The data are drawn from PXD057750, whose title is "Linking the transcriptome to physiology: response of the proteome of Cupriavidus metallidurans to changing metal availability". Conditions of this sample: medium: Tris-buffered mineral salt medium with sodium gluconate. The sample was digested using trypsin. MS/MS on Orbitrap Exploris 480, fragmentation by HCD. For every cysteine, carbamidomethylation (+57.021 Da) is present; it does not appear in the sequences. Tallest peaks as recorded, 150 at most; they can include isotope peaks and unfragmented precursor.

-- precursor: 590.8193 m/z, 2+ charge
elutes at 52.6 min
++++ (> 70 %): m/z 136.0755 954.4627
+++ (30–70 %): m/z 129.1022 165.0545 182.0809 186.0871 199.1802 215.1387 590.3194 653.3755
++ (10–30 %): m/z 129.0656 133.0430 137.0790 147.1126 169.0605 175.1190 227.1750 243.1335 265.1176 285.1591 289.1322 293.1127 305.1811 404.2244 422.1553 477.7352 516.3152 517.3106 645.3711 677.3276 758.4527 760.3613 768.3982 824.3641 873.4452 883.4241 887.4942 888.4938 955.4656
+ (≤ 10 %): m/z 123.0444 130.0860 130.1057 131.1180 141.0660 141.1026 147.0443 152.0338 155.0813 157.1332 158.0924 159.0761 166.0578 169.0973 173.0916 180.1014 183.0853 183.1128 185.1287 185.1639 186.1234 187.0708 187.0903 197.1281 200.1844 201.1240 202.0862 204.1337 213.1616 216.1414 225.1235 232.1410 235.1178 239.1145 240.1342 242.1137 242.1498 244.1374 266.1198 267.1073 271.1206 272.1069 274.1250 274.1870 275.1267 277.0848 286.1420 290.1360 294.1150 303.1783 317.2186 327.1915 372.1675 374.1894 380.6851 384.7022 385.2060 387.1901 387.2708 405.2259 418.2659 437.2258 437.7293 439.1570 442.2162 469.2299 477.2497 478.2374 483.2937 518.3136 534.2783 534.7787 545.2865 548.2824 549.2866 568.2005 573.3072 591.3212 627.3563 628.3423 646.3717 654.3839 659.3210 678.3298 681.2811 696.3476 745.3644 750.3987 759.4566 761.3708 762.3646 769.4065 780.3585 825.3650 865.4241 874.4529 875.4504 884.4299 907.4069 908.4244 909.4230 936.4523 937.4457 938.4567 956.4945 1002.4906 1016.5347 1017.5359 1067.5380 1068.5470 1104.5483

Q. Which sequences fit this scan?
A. LIADDHEIVR, probability 99%

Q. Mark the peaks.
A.
158.09 y1-NH3
175.12 y1
199.18 a2
200.18 a2 M+1
227.18 b2
274.19 y2
327.19 y5++
384.70 y6++
385.21 y6++ M+1
387.27 y3
439.16 internal-ADDH
442.22 y7++
477.74 y8++
478.24 y8++ M+1
516.32 y4
534.28 y9++
534.78 y9++ M+1
653.38 y5
654.38 y5 M+1
768.40 y6
769.41 y6 M+1
865.42 y7-H2O
883.42 y7
884.43 y7 M+1
936.45 y8-H2O
937.45 y8-NH3
938.46 y8-NH3 M+1
954.46 y8
955.47 y8 M+1
1067.54 y9
1068.55 y9 M+1

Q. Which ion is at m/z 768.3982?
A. At m/z 768.3982: y6, corresponding to the last 6 residues (DHEIVR), charge 1+.